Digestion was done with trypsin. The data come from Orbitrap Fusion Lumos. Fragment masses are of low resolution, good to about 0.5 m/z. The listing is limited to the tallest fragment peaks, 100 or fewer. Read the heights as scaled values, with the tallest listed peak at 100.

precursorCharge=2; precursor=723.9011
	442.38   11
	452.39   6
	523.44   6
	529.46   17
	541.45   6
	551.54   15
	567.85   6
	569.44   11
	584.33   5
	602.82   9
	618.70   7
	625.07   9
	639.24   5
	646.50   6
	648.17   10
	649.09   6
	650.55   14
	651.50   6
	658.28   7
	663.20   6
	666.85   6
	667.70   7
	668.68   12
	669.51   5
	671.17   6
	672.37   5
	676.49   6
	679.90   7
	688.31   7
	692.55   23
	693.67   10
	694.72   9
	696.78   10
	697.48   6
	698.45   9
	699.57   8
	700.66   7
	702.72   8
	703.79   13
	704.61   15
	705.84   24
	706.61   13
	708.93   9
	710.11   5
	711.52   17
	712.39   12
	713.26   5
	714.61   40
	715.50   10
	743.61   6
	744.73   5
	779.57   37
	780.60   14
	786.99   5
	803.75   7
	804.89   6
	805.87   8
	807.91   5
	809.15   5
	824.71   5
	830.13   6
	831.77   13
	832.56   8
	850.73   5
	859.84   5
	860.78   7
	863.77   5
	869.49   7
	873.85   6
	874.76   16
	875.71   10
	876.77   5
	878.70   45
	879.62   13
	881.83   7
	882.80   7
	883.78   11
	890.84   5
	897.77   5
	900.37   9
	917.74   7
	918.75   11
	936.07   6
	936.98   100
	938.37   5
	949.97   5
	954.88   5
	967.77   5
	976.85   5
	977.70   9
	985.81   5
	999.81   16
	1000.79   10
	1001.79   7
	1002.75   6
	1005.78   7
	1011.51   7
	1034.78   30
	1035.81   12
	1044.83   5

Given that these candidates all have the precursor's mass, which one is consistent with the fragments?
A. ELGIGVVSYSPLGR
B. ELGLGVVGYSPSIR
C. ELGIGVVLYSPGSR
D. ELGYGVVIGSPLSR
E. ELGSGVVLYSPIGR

(A)
Count the b and y ions that match: 12 for A, 7 for B, 7 for C, 2 for D and 8 for E.

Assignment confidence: almost certain, 99%
Explained peaks:
m/z 442.38: y4
m/z 452.39: b5-H2O
m/z 529.46: y5
m/z 541.45: a6
m/z 551.54: b6-H2O
m/z 569.44: b6
m/z 650.55: b7-H2O
m/z 651.50: b7-H2O isotope
m/z 668.68: b7
m/z 669.51: b7 isotope
m/z 692.55: y6
m/z 693.67: y6 isotope
m/z 714.61: precursor-H2O++
m/z 779.57: y7
m/z 780.60: y7 isotope
m/z 878.70: y8
m/z 879.62: y8 isotope
m/z 918.75: b9
m/z 977.70: y9
m/z 1005.78: b10
m/z 1034.78: y10
m/z 1035.81: y10 isotope